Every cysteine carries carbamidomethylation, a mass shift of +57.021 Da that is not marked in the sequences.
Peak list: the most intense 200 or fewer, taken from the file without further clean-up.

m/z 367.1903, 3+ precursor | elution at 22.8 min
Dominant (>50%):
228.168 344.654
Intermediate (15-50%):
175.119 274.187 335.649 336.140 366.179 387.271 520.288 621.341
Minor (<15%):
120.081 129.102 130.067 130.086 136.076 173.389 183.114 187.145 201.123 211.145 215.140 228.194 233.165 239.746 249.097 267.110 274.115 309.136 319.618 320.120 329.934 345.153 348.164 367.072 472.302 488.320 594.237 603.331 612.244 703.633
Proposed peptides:
#1 EHVMDTLVR, firm, 99%
Modified residues: none | Calculated monoisotopic mass: 1098.5492 Da | Precursor mass error: -0.1 ppm | Share of listed intensity explained: 21% | Bond coverage: 5 of 8 | From protein: Deoxyribonuclease-1-like 1 (DNASE1L1, F6QK77) | Location: 37-45 | Observed mass: 1098.549 Da
Explained peaks:
| m/z | ion |
|---|---|
| 175.119 | y1 |
| 249.097 | b2-H2O |
| 267.110 | b2 |
| 274.187 | y2 |
| 348.164 | b3-H2O |
| 387.271 | y3 |
| 488.320 | y4 |
| 594.237 | b5-H2O |
| 612.244 | b5 |

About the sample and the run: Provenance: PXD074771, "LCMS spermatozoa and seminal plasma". Sample species: Equus caballus. Sample conditions: material: spermatozoa (semen pellet). Digestion enzyme: trypsin. Note that the data were acquired on Q Exactive HF with HCD fragmentation.